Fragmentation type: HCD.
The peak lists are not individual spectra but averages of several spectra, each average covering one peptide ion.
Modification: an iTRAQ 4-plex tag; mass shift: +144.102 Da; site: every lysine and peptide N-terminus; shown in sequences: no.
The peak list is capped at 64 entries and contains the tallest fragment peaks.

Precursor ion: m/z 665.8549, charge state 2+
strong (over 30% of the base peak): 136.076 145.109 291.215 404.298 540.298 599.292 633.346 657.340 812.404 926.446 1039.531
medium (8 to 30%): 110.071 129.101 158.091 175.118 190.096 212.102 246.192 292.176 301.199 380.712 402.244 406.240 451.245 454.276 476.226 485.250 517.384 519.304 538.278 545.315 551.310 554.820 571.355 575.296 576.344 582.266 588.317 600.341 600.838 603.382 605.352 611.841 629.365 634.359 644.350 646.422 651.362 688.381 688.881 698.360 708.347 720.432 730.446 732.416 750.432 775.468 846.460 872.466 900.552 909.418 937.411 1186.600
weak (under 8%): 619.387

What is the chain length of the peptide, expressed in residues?
The peptide has 9 residues.

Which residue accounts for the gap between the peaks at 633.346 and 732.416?
With a residue mass of 99.068, valine (V) matches the gap of 99.070.

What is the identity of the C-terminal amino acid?
That is arginine (R).

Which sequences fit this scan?
FINNVNYFR (confidence 99%)

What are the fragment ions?
y1 +R 175.12
y3 +YF 485.25
y4 +N 599.29
y5 +V 698.36
y6 +N 812.40
y7 +N 926.45
y8 +I 1039.53
b1 +F 292.18
b3 +IN 519.30
b4 +N 633.35
b5 +V 732.42
b6 +N 846.46
y1-NH3 158.09
y4-NH3 582.27
y7-NH3 909.42
a4 605.35
prec-NH3^2+ 657.34
Imm-Y 136.08
tag ion 145.11
b4 13C 634.36

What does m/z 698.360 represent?
m/z 698.360 corresponds to y5, i.e. the last 5 residues (VNYFR), charge 1+.